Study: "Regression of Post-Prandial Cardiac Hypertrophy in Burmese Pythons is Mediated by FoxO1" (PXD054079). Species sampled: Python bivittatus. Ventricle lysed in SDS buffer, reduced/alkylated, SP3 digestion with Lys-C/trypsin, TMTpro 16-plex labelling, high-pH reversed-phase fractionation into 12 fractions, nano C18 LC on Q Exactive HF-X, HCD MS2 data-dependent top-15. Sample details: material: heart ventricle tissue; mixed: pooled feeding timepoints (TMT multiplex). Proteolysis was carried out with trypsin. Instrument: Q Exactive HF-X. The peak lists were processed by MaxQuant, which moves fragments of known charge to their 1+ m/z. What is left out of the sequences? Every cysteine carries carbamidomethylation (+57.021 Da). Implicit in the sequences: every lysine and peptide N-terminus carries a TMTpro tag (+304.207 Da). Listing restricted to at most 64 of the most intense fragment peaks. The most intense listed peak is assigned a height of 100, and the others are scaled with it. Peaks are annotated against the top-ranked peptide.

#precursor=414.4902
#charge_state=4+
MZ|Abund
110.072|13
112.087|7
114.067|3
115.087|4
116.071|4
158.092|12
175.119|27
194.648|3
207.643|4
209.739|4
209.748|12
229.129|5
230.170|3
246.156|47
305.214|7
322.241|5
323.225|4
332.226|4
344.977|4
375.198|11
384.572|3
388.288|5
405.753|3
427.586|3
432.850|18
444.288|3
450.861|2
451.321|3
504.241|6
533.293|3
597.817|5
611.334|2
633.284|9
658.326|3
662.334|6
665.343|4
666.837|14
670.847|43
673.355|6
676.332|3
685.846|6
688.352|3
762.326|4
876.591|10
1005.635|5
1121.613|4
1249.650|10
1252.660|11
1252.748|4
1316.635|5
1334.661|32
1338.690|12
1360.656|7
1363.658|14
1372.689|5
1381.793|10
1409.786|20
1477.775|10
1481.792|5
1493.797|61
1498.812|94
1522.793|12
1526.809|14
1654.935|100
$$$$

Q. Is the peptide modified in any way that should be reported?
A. No, none.

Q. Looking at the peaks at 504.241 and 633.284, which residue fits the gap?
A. For a gap of 129.043, the match is glutamate (E), with residue mass 129.043.

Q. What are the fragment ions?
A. 112.087: immonium R-17, 158.092: y1-17, 175.119: y1, 229.129: y2-17, 246.156: y2, 305.214: intact tag, 375.198: y3, 384.572: b4^3, 427.586: b5^3, 504.241: y4, 597.817: y7^2, 633.284: y5, 762.326: y6, 876.591: b2-17, 1005.635: b3-17, 1381.793: a6, 1409.786: b6, 1654.935: p

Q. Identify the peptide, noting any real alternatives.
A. {"RKEEEEAR": "very strong"}

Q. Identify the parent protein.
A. Phostensin (PPP1R18, A0A9F2WIT1), residues 19 to 26 (shared; other genes: 1).

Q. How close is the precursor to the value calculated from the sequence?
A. By calculation the m/z is 414.4897, which means an error of +1.3 ppm.